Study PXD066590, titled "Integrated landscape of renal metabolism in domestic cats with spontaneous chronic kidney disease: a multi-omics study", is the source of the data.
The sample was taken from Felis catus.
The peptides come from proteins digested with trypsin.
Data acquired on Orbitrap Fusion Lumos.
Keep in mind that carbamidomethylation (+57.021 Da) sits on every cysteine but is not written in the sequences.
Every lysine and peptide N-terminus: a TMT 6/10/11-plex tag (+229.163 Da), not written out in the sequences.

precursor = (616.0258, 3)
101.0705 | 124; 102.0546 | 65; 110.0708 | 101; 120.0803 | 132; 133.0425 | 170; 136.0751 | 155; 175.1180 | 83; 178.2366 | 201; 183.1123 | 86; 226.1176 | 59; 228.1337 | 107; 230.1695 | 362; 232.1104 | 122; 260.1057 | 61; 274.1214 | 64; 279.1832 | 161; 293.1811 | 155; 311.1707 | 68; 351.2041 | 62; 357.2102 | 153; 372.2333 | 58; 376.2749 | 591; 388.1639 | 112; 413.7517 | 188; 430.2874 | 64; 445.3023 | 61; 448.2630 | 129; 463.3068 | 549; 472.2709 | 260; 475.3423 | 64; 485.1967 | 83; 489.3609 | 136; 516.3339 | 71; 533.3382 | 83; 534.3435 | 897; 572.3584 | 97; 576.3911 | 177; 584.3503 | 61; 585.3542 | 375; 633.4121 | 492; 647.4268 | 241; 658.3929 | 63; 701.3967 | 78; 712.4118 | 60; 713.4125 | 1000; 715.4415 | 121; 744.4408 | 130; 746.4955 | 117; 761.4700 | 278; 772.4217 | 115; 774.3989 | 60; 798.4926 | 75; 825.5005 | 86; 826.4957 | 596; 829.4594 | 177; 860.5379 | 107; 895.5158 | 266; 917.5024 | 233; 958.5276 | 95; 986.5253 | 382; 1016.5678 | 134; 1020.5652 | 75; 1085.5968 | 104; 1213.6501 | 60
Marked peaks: 376.27 y1 +K | 463.31 y2 +S | 534.34 y3 +A | 633.41 y4 +V | 761.47 y5 +Q | 860.54 y6 +V | 1020.57 y7 +C | 472.27 b2 +QN | 585.35 b3 +L | 713.41 b4 +Q | 826.50 b5 +L | 986.53 b6 +C | 1085.60 b7 +V | 1213.65 b8 +Q | 516.33 y3-18 | 744.44 y5-17 | 372.23 y5-18^2 | 958.53 a6 | 228.13 NL internal | 232.11 CV-28 internal | 260.11 CV internal | 274.12 LC internal | 388.16 CVQ internal | 101.07 Q immonium | 133.04 C(cam) immonium | 230.17 tag ion
Sequences that fit:
1. QNLQLCVQVASK 0.50
2. QNLQICVQVASK 0.50
The sequence fits with Ile and with Leu.